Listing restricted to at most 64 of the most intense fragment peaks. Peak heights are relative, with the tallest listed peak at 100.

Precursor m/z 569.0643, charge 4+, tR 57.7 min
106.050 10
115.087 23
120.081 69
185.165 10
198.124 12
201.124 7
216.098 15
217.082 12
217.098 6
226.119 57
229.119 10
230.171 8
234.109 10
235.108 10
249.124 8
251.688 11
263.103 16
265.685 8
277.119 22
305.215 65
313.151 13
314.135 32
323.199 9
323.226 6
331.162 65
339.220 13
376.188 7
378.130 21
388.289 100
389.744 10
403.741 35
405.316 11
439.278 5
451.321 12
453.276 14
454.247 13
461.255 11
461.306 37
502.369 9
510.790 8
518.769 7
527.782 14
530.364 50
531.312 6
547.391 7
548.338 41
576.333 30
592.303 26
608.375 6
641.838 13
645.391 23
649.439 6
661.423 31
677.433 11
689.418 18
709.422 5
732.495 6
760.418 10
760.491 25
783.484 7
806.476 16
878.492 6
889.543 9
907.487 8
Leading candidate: FDDPK(+304.21)FEVIDK(+304.21)PQS - almost certain
Modified residues: a TMTpro tag on K5 and a TMTpro tag on K11; Monoisotopic mass: 2272.2236 Da; Precursor error: +2.0 ppm; Share of listed intensity explained: 46%; Backbone bonds with an ion: 10 of 13; Source protein: ATP synthase peripheral stalk subunit F6, mitochondrial (Atp5pf, P97450); Position in protein: 95-108; Taxon: Mus musculus; Observed mass: 2272.228 Da; Order not shown by the fragments: F1-D2, P4-K5, D10-K11
Peak labels:
120.081  imm F
331.162  y3
305.215  cleaved tag
314.135  y3-NH3
661.423  internal-IDK(+304.21)
592.303  b7(2+)
760.491  internal-VIDK(+304.21)
645.391  internal-DPK(+304.21)
378.130  b3
806.476  internal-PK(+304.21)FE
263.103  b2
216.098  y2-H2O
527.782  b6(2+)
313.151  y3-H2O
454.247  b5(2+)
641.838  b8(2+)
217.082  y2-NH3
677.433  internal-PK(+304.21)F
234.109  y2
106.050  y1
235.108  a2
760.418  internal-DDPK(+304.21)
907.487  b5
376.188  internal-FEV
878.492  y5
709.422  internal-K(+304.21)FE

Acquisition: The sample material stems from Mus musculus. Sample details: material: heart. The proteins underwent trypsin digestion. For these measurements the instrument was Orbitrap Fusion Lumos and fragmentation was done by HCD.